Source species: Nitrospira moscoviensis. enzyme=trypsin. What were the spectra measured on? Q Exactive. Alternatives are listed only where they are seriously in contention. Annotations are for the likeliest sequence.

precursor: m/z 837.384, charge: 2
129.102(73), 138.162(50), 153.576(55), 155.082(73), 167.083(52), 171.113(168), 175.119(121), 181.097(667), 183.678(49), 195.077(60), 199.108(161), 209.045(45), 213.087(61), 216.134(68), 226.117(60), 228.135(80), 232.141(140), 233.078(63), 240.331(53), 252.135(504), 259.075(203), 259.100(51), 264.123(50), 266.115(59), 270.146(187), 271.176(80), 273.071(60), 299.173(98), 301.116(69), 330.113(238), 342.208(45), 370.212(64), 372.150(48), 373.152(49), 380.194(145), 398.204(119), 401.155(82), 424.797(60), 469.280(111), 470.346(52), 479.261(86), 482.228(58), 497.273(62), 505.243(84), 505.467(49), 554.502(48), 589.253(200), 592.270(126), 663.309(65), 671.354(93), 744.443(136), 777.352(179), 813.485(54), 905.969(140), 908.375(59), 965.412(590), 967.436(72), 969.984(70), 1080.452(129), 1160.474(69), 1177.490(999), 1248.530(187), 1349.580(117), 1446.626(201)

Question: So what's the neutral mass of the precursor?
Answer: Neutral mass: 1672.753 Da; formula: (m/z − 1.00728) × 2.

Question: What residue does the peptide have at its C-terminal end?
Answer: R, arginine.

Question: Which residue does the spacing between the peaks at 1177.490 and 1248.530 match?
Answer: The spacing comes out at 71.040. That corresponds to alanine (A), residue mass 71.037.

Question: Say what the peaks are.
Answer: 175.119 [y1 +R], 232.141 [y2 +G], 505.243 [y5 +GSE], 592.270 [y6 +S], 663.309 [y7 +A], 777.352 [y8 +N], 965.412 [y10 +GM], 1080.452 [y11 +D], 1177.490 [y12 +P], 589.253 [y12(2+)], 1248.530 [y13 +A], 1349.580 [y14 +T], 1446.626 [y15 +P], 228.135 [b3 +GAV], 497.273 [b6 +PTA], 1160.474 [y12-17], 479.261 [b6-18], 469.280 [a6], 171.113 [int AV], 181.097 [int PT-18], 199.108 [int PT], 213.087 [int PD], 252.135 [int PTA-18], 270.146 [int PTA], 482.228 [int PTAPD]

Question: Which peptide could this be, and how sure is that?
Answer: GAVPTAPDGMNASGSEGR [99%]

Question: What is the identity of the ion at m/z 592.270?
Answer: m/z 592.270 is y6: the last 6 residues (SGSEGR), charge 1+.

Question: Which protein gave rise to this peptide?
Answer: Peptidoglycan-associated protein (pal, A0A0K2GHI3), residues 49 to 66.

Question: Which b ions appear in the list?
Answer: b3 and b6.

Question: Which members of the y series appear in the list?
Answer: y1, y2, y5, y6, y7, y8, y10, y11, y12, y13, y14 and y15.